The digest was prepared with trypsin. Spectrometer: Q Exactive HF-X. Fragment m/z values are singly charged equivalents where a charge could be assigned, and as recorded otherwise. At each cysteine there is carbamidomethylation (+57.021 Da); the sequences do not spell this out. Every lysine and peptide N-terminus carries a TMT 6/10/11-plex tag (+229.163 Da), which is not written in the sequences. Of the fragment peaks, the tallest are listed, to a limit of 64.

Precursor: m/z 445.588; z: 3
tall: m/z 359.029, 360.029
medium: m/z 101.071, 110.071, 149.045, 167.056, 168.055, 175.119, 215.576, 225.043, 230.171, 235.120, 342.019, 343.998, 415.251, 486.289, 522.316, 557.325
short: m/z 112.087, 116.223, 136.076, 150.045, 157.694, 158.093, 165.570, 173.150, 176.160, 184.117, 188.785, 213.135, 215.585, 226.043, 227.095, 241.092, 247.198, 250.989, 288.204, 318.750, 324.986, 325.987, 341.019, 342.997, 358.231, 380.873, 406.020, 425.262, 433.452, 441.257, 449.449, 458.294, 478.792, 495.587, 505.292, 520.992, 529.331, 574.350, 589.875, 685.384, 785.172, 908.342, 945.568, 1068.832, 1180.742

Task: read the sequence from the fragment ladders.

Converting the precursor at m/z 445.588 (3+) to neutral mass gives 1333.742 Da.

With water plus a proton (19.018) as the starting point, the y ladder from the C-terminus reads:
y1 175.119: +156.101 = R
y2 288.204: +113.085 = L/I
y3 425.262: +137.058 = H
y4 522.316: +97.054 = P
Remaining mass between the last y ion and MH+: 812.43 = a gap that this step does not resolve

The b series is read from the N-terminus and starts from a proton (1.007):
b1 358.231: +357.224 = Q with the terminal +229.16
b2 415.251: +57.020 = G
b3 486.289: +71.038 = A
b4 557.325: +71.036 = A
b5 685.384: +128.059 = Q

Joining the ladders at b 685.384 and y 522.316: 128.06 = Q

The peptide in the match is QGAAQQPHLR, at 1333.742 Da by calculation. The ladders do not distinguish L from I.

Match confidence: 0.99
Annotation:
y_1: 175.119
y_2: 288.204
y_3: 425.262
y_3^2: 213.135
y_4: 522.316
b_1: 358.231
b_2: 415.251
b_3: 486.289
b_4: 557.325
b_5: 685.384
y_1-NH3: 158.093
y_4-NH3: 505.292
a_3: 458.294
a_4: 529.331
imm. Q: 101.071
imm. H: 110.071
imm. R-NH3: 112.087
cleaved tag: 230.171